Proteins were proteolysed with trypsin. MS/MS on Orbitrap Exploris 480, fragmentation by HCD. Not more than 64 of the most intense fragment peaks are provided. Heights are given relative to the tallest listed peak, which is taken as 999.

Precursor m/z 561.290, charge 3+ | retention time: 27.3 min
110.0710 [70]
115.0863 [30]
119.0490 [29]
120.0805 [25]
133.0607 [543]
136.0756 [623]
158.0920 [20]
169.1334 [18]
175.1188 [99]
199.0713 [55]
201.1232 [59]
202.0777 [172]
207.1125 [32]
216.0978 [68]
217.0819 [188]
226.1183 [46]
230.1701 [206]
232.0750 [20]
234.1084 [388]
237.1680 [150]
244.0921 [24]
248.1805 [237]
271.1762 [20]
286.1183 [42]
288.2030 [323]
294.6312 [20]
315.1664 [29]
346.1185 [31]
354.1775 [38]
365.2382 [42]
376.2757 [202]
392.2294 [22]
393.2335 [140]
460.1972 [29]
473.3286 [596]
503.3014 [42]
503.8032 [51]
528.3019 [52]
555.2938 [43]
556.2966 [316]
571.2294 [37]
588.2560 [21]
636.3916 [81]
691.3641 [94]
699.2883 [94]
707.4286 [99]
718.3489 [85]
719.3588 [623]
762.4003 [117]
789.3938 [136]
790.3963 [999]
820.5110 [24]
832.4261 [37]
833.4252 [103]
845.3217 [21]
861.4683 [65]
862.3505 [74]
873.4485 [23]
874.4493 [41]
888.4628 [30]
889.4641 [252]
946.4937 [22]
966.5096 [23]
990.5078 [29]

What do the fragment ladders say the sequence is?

In neutral form, the 3+ precursor at m/z 561.290 has a mass of 1680.848 Da.

y series, reading in from the C-terminus, initial value water plus a proton (19.018):
y1 376.2757: +357.2579 = K(+229.16)
y2 473.3286: +97.0529 = P
y3 636.3916: +163.0630 = Y
y4 707.4286: +71.0370 = A
y5 820.5110: +113.0824 = L/I
Interval from the last y ion to the full peptide (MH+): 861.34 = residues not identified by this step

b series from the N-terminal end, starting value H+ (1.007):
b2 232.0750: +231.0677 = a gap that fits A + C(+57.02) (order open)
b? 346.1185: +114.0435 = tentatively N, or G + G
b? 571.2294: +225.1109 = a gap that fits P + Q (order open)
b? 699.2883: +128.0589 = Q
b? 862.3505: +163.0622 = Y

So far the sequence reads [gap 231.0677][gap 114.0435][gap 225.1109]QYLAYPK[TMT6plex], with masses in place of the unread parts. I and L are not distinguished.

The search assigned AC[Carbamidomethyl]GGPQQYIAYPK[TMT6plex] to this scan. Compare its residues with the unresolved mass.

231.0677 = AC[Carbamidomethyl] (calculated 231.068)
114.0435 = GG (calculated 114.043)
225.1109 = PQ (calculated 225.111)
Total: 1680.850 Da calculated, 1680.848 Da from the precursor.

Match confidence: secure, 99%
Peak annotations: y1 = 376.2757; y2 = 473.3286; y2^2 = 237.1680; y3 = 636.3916; y4 = 707.4286; y5 = 820.5110; b2 = 232.0750; b4 = 346.1185; b6 = 571.2294; b7 = 699.2883; b8 = 862.3505; b8-NH3 = 845.3217; internal PQQ = 354.1775; imm. Y = 136.0756; tag ion = 230.1701